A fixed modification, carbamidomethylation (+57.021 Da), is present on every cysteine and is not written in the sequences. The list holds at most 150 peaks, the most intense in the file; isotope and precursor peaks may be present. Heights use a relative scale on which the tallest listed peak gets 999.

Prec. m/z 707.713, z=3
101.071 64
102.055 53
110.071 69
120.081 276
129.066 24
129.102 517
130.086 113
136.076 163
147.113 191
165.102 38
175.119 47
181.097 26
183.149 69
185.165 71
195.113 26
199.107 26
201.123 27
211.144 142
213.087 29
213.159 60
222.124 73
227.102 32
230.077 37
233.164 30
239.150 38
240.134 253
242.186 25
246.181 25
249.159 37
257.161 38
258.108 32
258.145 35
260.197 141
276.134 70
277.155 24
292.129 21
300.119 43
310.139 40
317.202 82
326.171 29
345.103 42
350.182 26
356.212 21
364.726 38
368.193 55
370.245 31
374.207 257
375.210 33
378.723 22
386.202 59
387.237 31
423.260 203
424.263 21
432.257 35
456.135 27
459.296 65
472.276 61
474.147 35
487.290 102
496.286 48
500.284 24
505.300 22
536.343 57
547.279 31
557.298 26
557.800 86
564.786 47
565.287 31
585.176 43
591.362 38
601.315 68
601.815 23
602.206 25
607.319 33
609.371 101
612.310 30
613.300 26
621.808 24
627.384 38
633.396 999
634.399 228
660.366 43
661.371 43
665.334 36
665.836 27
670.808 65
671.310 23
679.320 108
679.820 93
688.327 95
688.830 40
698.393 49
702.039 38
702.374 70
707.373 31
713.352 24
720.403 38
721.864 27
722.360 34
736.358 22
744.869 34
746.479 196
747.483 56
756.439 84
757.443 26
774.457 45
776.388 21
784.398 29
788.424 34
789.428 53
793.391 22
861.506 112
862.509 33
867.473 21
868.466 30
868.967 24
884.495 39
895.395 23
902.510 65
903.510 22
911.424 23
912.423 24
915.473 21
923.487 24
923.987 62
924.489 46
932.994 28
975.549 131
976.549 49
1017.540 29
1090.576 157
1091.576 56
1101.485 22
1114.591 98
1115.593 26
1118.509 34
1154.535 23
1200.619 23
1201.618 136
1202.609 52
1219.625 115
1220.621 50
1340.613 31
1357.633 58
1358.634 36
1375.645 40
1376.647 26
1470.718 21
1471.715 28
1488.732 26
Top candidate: EKQKLFQEDNDIPLYLK
Confidence: 99%
Modified residues: none
Formula: C97H153N23O30
Share of listed intensity explained: 74%
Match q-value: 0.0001
Observed mass: 2120.117 Da
Assigned peaks: 101.071 (imm(Q)); 102.055 (a1); 120.081 (imm(F)); 129.102 (y1-H2O); 130.086 (y1-NH3); 136.076 (imm(Y)); 147.113 (y1); 183.149 (int IP-CO); 211.144 (int IP); 230.077 (int DN); 240.134 (b2-H2O); 242.186 (y2-H2O); 249.159 (int LY-CO); 257.161 (int KQ); 258.108 (int QE); 258.145 (b2); 260.197 (y2); 276.134 (int FQ); 277.155 (int LY); 317.202 (y5++); 326.171 (int DIP); 345.103 (int DND); 368.193 (b3-H2O); 370.245 (int QKL); 374.207 (int PLY); 375.210 (int PLY iso1); 378.723 (b6-H2O++); 386.202 (b3); 423.260 (y3); 424.263 (y3 iso1); 474.147 (int EDND); 487.290 (int IPLY); 496.286 (b4-H2O); 536.343 (y4); 564.786 (b9-H2O++); 565.287 (b9-H2O++ iso1); 609.371 (b5-H2O); 621.808 (b10-H2O++); 627.384 (b5); 633.396 (y5); 634.399 (y5 iso1); 665.334 (y11-H2O++); 665.836 (y11-H2O++ iso1); 679.320 (b11-H2O++); 679.820 (b11-H2O++ iso1); 688.327 (b11++); 688.830 (b11++ iso1); 702.039 (p-NH3+++); 702.374 (p-NH3+++ iso1); 736.358 (b12-NH3++); 744.869 (b12++); 746.479 (y6); 747.483 (y6 iso1); 756.439 (b6-H2O); 757.443 (b6-H2O iso1); 774.457 (b6); 793.391 (b13++); 861.506 (y7); 862.509 (y7 iso1); 868.466 (y14++); 868.967 (y14++ iso1); 884.495 (b7-H2O); 902.510 (b7); 903.510 (b7 iso1); 923.487 (y15-H2O++); 923.987 (y15-NH3++); 924.489 (y15-NH3++ iso1); 975.549 (y8); 976.549 (y8 iso1); 1090.576 (y9); 1091.576 (y9 iso1); 1201.618 (y10-H2O); 1219.625 (y10); 1220.621 (y10 iso1); 1357.633 (b11-H2O); 1358.634 (b11-H2O iso1); 1375.645 (b11); 1376.647 (b11 iso1); 1470.718 (b12-H2O); 1471.715 (b12-NH3); 1488.732 (b12)

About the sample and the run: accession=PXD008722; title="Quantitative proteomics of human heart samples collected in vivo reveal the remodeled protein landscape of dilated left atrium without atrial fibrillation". The sample comes from Homo sapiens. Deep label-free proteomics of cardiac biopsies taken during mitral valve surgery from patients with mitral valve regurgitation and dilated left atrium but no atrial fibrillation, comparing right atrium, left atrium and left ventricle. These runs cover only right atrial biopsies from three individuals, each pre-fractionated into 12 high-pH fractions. Sample conditions: material: right atrium biopsy; clinical group: mitral valve regurgitation; fraction: 4. The protein sample was treated with trypsin for digestion. Spectra were acquired by HCD fragmentation; the instrument was Q Exactive.